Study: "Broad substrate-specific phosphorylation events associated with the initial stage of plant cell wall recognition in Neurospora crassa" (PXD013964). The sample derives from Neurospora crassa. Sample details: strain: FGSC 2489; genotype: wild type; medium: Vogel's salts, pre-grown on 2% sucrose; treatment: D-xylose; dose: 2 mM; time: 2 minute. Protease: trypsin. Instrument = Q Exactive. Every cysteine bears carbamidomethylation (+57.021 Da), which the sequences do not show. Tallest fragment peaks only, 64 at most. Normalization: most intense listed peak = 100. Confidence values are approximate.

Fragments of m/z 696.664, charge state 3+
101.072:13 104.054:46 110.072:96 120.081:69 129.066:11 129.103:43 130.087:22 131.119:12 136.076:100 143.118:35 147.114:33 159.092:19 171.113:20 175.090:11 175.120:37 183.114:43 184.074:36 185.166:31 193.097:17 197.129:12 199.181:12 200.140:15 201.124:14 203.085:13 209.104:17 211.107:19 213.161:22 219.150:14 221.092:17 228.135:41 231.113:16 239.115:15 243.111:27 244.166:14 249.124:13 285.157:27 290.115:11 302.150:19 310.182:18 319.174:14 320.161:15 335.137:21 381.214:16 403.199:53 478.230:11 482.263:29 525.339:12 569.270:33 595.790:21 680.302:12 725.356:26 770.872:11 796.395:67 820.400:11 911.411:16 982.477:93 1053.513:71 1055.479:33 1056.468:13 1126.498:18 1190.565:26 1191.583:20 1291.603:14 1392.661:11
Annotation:
m/z 147.114: y1 +K
m/z 310.182: y2 +Y
m/z 381.214: y3 +A
m/z 482.263: y4 +T
m/z 725.356: y6 +NE
m/z 796.395: y7 +A
m/z 911.411: y8 +D
m/z 1055.479: y10 +GS
m/z 1126.498: y11 +A
m/z 171.113: b2 +GL
m/z 285.157: b3 +N
m/z 129.103: y1-H2O
m/z 130.087: y1-NH3
m/z 143.118: a2
m/z 302.150: int FTA-H2O
m/z 320.161: int FTA
m/z 101.072: imm Q
m/z 104.054: imm M
m/z 120.081: imm F
m/z 136.076: imm Y
Call: GLNQVFTAMAGSDANETAYK
ID confidence: 0.99
Modifications: none
Molecular formula: C89H138N24O32S
Backbone bonds with an ion: 11 of 19
Protein match: 4-aminobutyrate aminotransferase (NCU08998, U9W589)
Stretches of unproven order: G1-L2, Q4-M9, G11-S12, N15-E16